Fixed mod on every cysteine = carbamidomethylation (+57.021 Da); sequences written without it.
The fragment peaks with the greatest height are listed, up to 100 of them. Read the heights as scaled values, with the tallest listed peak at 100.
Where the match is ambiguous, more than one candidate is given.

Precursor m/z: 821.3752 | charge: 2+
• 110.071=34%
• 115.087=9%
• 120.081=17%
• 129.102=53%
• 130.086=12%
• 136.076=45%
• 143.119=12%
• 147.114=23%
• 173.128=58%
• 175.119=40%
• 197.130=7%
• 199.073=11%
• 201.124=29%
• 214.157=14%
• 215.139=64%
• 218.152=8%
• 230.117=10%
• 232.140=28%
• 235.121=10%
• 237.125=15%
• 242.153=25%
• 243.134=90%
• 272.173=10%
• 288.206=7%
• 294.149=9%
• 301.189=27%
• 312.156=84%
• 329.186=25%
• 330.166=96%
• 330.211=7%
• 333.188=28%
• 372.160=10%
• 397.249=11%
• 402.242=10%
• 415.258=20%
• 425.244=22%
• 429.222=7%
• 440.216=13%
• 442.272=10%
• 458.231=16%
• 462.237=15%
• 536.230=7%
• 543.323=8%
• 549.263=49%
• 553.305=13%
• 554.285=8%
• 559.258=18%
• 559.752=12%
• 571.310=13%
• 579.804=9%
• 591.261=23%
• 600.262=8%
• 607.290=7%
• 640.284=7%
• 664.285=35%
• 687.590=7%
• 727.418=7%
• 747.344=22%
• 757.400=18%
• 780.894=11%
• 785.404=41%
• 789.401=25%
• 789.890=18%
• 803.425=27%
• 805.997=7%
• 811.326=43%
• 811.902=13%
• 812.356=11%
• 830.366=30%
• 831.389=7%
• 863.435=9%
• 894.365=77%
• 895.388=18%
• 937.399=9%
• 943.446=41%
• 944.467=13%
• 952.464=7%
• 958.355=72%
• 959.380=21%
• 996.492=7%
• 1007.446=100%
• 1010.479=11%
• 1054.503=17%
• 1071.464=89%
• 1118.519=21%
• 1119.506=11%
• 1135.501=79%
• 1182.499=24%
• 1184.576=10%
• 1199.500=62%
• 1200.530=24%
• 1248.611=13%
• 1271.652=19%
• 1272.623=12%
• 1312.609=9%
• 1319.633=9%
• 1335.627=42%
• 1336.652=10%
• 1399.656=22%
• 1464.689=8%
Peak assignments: 175.119 (y1), 215.139 (a2), 232.140 (y2), 243.134 (b2), 312.156 (b3-H2O), 330.166 (b3), 333.188 (y3), 425.244 (b4-H2O), 462.237 (y4), 536.230 (y9 2+), 549.263 (y5), 553.305 (b5-H2O), 554.285 (b5-NH3), 571.310 (b5), 591.261 (y10-H2O 2+), 600.262 (y10 2+), 664.285 (y6), 811.326 (y7), 812.356 (p-H2O 2+), 894.365 (y8-CH4SO), 958.355 (y8), 1007.446 (y9-CH4SO), 1071.464 (y9), 1135.501 (y10-CH4SO), 1182.499 (y10-NH3), 1199.500 (y10), 1312.609 (y11), 1335.627 (y12-CH4SO)
Match: IESIQLM(ox)M(ox)DSETGR, probability 99%
Modifications: oxidation on M7 and oxidation on M8 | Calculated monoisotopic mass: 1640.7386 Da | Bonds covered: 12 of 13

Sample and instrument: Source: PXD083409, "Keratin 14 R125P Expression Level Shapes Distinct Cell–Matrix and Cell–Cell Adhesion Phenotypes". Sample source (organism): Homo sapiens. The peptides come from proteins digested with trypsin. Source instrument: Q Exactive HF.